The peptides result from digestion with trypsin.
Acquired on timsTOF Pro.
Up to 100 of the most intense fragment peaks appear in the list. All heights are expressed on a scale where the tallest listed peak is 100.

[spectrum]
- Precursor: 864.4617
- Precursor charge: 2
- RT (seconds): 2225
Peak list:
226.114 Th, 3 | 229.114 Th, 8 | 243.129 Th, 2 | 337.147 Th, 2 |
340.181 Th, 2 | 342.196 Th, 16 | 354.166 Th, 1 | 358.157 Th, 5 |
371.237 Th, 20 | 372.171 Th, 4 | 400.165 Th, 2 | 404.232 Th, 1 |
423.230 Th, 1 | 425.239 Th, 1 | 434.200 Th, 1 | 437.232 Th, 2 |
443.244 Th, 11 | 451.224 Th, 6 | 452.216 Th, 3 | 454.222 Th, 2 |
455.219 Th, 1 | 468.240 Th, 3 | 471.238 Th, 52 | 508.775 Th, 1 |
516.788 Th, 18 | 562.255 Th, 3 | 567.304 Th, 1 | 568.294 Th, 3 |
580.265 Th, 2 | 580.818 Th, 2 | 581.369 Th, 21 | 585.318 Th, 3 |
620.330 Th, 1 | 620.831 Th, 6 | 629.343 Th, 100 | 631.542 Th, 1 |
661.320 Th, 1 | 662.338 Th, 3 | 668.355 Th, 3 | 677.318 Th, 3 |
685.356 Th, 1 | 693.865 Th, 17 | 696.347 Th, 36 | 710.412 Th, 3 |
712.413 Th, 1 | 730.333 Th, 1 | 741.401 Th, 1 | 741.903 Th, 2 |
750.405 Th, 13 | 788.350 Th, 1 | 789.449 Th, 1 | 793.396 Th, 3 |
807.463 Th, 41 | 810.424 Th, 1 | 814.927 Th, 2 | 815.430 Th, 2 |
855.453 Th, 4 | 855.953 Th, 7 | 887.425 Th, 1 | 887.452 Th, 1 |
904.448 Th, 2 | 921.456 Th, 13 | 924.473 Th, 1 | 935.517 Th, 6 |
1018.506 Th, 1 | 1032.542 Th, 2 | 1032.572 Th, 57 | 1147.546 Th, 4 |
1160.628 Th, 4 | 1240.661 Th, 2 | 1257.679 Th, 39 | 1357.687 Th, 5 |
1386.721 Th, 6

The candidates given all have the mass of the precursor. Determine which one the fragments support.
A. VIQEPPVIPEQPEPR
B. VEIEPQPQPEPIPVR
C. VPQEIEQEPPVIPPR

B, sequence VEIEPQPQPEPIPVR.

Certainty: confident
Identified fragments: internal-PQ 226.11, b2 229.11, internal-EI 243.13, internal-IEP 340.18, b3 342.20, y3 371.24, internal-EIE 372.17, y7^2+ 404.23, internal-PEPI 437.23, a4 443.24, internal-PQPQ 451.22, internal-IEPQ 468.24, b4 471.24, y9^2+ 516.79, b5 568.29, y10^2+ 580.82, y5 581.37, y11-NH3^2+ 620.83, y11^2+ 629.34, internal-PQPEPI 662.34, a6 668.36, internal-PQPQPE 677.32, y12-NH3^2+ 685.36, y12^2+ 693.87, b6 696.35, y6 710.41, y13-H2O^2+ 741.40, y13-H2O^2+ M+1 741.90, y13^2+ 750.41, y7-H2O 789.45, b7 793.40, y7 807.46, y14^2+ 814.93, y14^2+ M+1 815.43, parent-H2O^2+ 855.45, parent-NH3^2+ 855.95, b8 921.46, y8 935.52, b9 1018.51, y9 1032.57, b10 1147.55, y10 1160.63, y11-NH3 1240.66, y11 1257.68, b12 1357.69, y12 1386.72